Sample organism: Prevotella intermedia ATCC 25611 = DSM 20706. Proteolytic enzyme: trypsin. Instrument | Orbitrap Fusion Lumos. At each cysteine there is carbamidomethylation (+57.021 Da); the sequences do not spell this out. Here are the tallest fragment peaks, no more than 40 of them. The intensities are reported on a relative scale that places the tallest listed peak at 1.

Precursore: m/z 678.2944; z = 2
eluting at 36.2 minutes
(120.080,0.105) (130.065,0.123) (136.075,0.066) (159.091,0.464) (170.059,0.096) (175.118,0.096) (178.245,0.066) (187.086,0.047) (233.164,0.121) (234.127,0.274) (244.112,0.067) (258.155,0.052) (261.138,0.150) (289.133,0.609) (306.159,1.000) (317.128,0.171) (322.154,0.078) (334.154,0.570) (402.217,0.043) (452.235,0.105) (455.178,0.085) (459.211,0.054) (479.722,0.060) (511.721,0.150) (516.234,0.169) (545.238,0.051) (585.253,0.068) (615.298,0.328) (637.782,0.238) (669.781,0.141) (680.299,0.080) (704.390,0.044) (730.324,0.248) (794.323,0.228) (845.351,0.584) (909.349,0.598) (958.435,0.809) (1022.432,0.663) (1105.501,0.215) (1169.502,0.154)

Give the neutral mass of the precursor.
M = (m/z − 1.00728) × 2 = 1354.574 Da.

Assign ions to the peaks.
m/z 306.159: a2
m/z 958.435: y8-64
m/z 1022.432: y8
m/z 909.349: y7
m/z 845.351: y7-64
m/z 334.154: b2
m/z 159.091: W immonium
m/z 615.298: y5-64
m/z 730.324: y6-64
m/z 794.323: y6
m/z 1105.501: y9-64
m/z 516.234: y4
m/z 1169.502: y9
m/z 511.721: y8^2
m/z 669.781: parent-17^2
m/z 452.235: y4-64
m/z 120.080: F immonium
m/z 175.118: y1
m/z 455.178: y7^2
m/z 322.154: y2
m/z 585.253: y9^2
m/z 136.075: Y immonium
m/z 479.722: y8-64^2
m/z 459.211: y3
m/z 258.155: y2-64

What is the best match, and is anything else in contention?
{"WFIDDYGHM[+15.9949]R": 0.99}

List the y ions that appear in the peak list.
y1, y2, y3, y4, y6, y7, y8 and y9.

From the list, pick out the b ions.
b2.

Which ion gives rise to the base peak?
m/z 306.159 is identified as a2, representing the first 2 residues (WF), charge 1+, minus CO.

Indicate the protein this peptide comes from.
Uncharacterized protein (CTI16_00210, A0AAJ3V9A7), residues 395 to 404; it is shared, with other genes numbering 3.